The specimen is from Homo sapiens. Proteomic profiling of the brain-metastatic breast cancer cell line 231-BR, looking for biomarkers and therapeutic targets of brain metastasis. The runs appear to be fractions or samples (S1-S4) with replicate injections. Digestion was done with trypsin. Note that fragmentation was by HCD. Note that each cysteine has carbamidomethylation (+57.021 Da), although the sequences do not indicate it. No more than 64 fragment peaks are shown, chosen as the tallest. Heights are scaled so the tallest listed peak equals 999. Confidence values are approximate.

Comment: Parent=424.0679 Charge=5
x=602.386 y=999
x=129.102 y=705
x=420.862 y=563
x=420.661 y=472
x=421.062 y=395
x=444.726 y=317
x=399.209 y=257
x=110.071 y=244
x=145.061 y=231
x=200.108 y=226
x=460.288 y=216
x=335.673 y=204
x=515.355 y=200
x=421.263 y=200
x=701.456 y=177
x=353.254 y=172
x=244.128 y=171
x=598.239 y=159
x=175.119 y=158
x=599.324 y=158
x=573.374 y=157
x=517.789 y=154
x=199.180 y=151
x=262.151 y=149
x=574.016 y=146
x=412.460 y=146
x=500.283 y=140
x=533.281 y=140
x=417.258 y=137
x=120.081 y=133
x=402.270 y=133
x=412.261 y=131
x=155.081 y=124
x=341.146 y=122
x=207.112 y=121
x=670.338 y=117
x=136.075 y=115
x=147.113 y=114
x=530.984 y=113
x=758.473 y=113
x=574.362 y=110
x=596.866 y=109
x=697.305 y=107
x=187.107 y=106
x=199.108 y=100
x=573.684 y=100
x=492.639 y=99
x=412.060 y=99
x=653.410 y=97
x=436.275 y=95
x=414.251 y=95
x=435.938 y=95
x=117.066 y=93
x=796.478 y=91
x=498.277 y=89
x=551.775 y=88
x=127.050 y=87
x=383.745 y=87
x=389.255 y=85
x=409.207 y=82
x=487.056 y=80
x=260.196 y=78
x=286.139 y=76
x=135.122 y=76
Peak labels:
y1+ +R	175.119
y2+ +S	262.151
y3+ +H	399.209
y3++	200.108
y4+ +V	498.277
y5+ +T	599.324
y10++	596.866
y11++ +I	653.410
y11+++	435.938
y13+++ +GL	492.639
y14+++ +D	530.984
y15+++ +K	573.684
b15+++	573.374
b12-NH3++	701.456
precursor-NH3^5	420.661
int(DGL)	286.139
imm(H)	110.071
precursor-NH3^5 13C	420.862
precursor-NH3^5 13C2	421.062
precursor-NH3^5 13C3	421.263
y11+++ 13C	436.275
y15+++ 13C	574.016
Best hit: [Carbamyl]-KLIKDGLIIRKPVTVHSR [near certain, 99%]
Monoisotopic mass: 2115.3004 Da
Precursor error: +1.3 ppm
Explained intensity: 38%
Cleavages seen: 10 of 17
Source protein: Large ribosomal subunit protein eL19 (RPL19, P84098)
Location: 43-60
Organism: Homo sapiens